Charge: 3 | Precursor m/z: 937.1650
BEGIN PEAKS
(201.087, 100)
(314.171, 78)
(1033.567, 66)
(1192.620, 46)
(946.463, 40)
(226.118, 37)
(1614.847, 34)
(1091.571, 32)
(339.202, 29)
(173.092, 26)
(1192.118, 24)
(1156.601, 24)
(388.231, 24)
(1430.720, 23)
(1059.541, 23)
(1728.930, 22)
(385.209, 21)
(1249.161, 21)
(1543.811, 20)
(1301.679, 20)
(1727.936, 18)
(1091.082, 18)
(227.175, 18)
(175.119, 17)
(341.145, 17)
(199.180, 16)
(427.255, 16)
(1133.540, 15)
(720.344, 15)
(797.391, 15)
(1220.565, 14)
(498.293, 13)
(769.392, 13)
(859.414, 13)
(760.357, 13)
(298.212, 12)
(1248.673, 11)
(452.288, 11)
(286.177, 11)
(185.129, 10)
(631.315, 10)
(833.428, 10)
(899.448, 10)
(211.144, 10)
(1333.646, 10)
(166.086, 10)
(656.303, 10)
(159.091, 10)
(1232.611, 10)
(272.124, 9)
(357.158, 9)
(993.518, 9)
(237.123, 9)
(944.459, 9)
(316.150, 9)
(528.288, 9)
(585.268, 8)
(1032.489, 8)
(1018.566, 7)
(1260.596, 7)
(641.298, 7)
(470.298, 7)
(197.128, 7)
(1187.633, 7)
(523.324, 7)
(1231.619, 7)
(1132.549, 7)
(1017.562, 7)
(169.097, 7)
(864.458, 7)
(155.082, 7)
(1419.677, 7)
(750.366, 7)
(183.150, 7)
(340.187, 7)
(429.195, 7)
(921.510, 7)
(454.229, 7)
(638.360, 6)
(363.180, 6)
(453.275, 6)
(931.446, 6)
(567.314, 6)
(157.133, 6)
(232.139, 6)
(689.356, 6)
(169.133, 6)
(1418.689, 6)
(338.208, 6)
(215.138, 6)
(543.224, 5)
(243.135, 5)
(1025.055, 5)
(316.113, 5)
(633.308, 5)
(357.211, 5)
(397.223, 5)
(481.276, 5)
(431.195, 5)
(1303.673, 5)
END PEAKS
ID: AEILAMDPQIIALENKISVEQDAAAR, probability 0.99
PTMs: none | Elemental formula: C121H205N33O41S | Error: +1.4 ppm | Intensity explained: 64% | Bond coverage: 18 of 25 | Protein match: Uncharacterized protein (SPO3325, Q5LN87) | Location: 173-198 | Species: Ruegeria pomeroyi | Residues the ladder does not order: A1-E2, P8-I10, S18-V19, Q21-D22
Peak identities: 157.133 -> LA-CO internal | 173.092 -> a2 | 175.119 -> y1 | 185.129 -> LA internal | 199.180 -> IL-CO internal | 201.087 -> b2 | 215.138 -> EI-CO internal | 226.118 -> PQ internal | 227.175 -> IL internal | 243.135 -> EI internal | 286.177 -> a3 | 298.212 -> ILA internal | 314.171 -> b3 | 316.150 -> SVE internal | 339.202 -> PQI internal | 341.145 -> DPQ internal | 388.231 -> y4 | 427.255 -> b4 | 431.195 -> LAMD internal | 452.288 -> PQII internal | 454.229 -> DPQI internal | 470.298 -> a5 | 498.293 -> b5 | 523.324 -> PQIIA internal | 631.315 -> y6 | 760.357 -> y7 | 946.463 -> y9 | 1025.055 -> y19-NH3(2+) | 1033.567 -> y19(2+) | 1059.541 -> y10 | 1091.082 -> y20(2+) | 1156.601 -> y21(2+) | 1187.633 -> y11 | 1192.118 -> y22(2+) | 1192.620 -> y22(2+)+i | 1248.673 -> y23(2+) | 1301.679 -> y12 | 1430.720 -> y13 | 1543.811 -> y14 | 1614.847 -> y15 | 1727.936 -> y16 | 1728.930 -> y16+i

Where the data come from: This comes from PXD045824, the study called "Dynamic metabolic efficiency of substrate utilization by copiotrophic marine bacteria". Organisms in this study: Alteromonas macleodii and Ruegeria pomeroyi DSS-3. Sample conditions: strain: DSS-3; material: cells; medium: acetate. Protease for the digest: trypsin. Measurements were performed with Orbitrap Fusion as the instrument.